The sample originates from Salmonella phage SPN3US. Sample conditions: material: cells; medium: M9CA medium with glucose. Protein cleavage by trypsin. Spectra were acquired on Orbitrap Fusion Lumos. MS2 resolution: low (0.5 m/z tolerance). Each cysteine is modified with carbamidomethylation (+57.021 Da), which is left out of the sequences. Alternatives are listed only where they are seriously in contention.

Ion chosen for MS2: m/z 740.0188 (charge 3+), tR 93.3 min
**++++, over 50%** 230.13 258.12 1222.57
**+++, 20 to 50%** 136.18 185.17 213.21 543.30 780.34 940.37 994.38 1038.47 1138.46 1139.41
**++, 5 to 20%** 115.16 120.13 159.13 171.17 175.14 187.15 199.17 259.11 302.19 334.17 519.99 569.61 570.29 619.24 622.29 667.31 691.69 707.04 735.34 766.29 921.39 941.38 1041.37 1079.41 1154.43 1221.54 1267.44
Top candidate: GM(ox)EIEYVELPTSSFAEMIR, probability 90%
Modifications: oxidation on M2
Chemical formula: C97H152N22O33S2
Monoisotopic mass: 2217.0334 Da
Matched intensity: 25%
Protein match: Uncharacterized protein (SPN3US_0135, G5DEM8)
Location: 85-103
Residues the ladder does not order: G1-E3, I4-L9, A15-I18
Fragment assignments:
175.14	y1
619.24	y5
766.29	y6
940.37	y8
1041.37	y9
1138.46	y10
569.61	y10++
334.17	b3
187.15	b2-H2O
120.13	F immonium
136.18	Y immonium
941.38	y8 13C
1139.41	y10 13C